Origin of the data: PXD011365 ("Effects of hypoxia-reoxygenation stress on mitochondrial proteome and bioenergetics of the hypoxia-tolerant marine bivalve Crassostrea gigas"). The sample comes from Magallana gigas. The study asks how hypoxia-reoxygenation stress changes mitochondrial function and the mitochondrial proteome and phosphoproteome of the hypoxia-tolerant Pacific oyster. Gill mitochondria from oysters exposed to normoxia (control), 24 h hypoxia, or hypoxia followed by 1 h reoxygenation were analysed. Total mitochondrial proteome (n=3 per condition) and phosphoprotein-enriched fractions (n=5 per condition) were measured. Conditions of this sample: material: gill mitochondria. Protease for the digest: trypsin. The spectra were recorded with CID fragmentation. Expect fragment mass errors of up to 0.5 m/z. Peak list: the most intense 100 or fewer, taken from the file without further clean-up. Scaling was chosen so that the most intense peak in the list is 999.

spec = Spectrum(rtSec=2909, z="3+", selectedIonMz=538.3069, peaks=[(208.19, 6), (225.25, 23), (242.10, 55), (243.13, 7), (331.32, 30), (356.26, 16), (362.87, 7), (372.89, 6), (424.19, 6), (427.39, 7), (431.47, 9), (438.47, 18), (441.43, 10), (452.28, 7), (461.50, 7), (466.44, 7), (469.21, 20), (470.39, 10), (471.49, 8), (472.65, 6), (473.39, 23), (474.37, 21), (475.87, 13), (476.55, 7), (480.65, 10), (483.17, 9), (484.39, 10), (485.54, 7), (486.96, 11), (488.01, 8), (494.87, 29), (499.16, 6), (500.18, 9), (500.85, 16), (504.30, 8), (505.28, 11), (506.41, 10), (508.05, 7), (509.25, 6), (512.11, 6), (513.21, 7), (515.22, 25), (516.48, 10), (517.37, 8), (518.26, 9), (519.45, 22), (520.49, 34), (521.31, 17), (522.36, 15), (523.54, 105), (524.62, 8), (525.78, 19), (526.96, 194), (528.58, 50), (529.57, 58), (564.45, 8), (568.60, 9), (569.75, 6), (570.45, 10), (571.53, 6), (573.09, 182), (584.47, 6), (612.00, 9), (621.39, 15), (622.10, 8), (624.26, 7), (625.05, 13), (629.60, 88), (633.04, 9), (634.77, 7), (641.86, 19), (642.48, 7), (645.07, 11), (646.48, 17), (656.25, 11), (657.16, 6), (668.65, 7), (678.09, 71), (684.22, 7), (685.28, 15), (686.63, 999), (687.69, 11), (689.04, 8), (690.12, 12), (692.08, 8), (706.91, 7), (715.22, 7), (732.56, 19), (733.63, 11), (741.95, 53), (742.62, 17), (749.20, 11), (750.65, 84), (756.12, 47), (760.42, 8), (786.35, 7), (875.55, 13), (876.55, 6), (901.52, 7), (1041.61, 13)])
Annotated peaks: 331.32 y3+ +IAK; 523.54 y9++; 573.09 y10++ +V; 629.60 y11++ +L; 686.63 y12++ +N; 750.65 y13++ +Q; 242.10 b2+ +LQ; 515.22 y5-H2O+
Best hit: LQNLVRENLSDIAK (prob. 99%)
Theoretical neutral mass: 1611.8944 Da; Mass error: +2.8 ppm; Share of listed intensity explained: 53%; Cleavages seen: 6 of 13; Neutral mass: 1611.899 Da; Order taken from the database: R6-D11, I12-K14